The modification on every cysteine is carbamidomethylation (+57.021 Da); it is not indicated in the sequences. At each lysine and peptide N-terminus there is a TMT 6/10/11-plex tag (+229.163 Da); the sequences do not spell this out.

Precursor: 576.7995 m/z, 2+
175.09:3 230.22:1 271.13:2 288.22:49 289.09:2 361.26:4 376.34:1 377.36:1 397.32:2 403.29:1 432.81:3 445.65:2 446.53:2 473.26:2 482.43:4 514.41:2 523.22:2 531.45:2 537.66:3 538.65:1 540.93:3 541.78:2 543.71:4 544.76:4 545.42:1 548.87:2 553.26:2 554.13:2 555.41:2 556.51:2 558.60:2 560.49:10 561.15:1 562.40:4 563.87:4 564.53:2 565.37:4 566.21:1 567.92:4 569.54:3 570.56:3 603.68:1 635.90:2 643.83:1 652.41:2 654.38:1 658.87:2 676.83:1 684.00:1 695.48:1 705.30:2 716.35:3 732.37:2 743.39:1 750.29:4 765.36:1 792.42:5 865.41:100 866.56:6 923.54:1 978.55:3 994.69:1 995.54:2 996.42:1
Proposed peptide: MPYEDIR
Confidence: 90%
Molecular formula: C48[13C]4H82N11[15N]O15S; Calculated monoisotopic mass: 1151.5848 Da; Precursor mass error: -0.3 ppm; Matched intensity: 60%; Protein match: Protein diaphanous homolog 2 (DIAPH2, O60879); Location: 726-732; Species: Homo sapiens; Measured neutral mass: 1151.584 Da
Explained peaks:
* 175.09 = y1
* 271.13 = y2-17
* 288.22 = y2
* 361.26 = b1
* 567.92 = precursor-18^2+
* 750.29 = b4
* 792.42 = y6
* 865.41 = b5
* 866.56 = b5 13C
* 978.55 = b6

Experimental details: Biological source: Homo sapiens. The proteins underwent trypsin digestion. The instrument was Orbitrap Fusion Lumos, and the fragmentation method was CID. Fragment masses are of low resolution, good to about 0.5 m/z.